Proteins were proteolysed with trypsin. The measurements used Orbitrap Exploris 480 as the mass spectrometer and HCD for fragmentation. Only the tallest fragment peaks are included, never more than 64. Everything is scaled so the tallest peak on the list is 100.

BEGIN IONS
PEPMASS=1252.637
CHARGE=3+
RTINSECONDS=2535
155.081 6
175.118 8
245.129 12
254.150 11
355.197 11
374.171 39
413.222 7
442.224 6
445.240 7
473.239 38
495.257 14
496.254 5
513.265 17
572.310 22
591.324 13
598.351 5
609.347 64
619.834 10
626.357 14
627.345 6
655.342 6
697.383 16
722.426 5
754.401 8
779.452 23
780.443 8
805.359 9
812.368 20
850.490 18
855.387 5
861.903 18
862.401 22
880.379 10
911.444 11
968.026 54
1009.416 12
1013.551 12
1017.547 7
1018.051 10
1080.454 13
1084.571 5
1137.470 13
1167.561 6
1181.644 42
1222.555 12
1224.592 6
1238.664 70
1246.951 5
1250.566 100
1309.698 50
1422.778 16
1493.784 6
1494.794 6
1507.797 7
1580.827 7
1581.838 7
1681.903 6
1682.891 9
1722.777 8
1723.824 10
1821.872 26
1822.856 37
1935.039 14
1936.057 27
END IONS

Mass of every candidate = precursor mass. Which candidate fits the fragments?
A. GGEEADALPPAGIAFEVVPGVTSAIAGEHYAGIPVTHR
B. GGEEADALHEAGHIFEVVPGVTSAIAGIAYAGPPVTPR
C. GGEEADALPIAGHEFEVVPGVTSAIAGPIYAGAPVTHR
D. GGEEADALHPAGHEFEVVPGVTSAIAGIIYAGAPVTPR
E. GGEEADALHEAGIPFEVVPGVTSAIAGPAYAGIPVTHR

E, peptide GGEEADALHEAGIPFEVVPGVTSAIAGPAYAGIPVTHR.

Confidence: almost certain
Peaks accounted for:
mz,ion
155.081,PG internal
175.118,y1
245.129,PF internal
254.150,VPG internal
355.197,PGVT internal
374.171,PFE internal
413.222,y3
473.239,PFEV internal
513.265,PGVTSA internal
572.310,PFEVV internal
591.324,y11 2+
609.347,y5
619.834,y12 2+
655.342,y13 2+
722.426,y6
779.452,y7
812.368,b16 2+
850.490,y8
861.903,b17 2+
862.401,b17 2+ M+1
880.379,b9
911.444,b18 2+
968.026,y20 2+
1009.416,b10
1013.551,y9
1017.547,y21 2+
1018.051,y21 2+ M+1
1080.454,b11
1084.571,y10
1137.470,b12
1167.561,b24 2+
1181.644,y11
1238.664,y12
1246.951,precursor-NH3 3+
1250.566,b13
1309.698,y13
1422.778,y14
1580.827,y16
1581.838,y16 M+1
1681.903,y17
1722.777,b17
1821.872,b18
1935.039,y20
1936.057,y20 M+1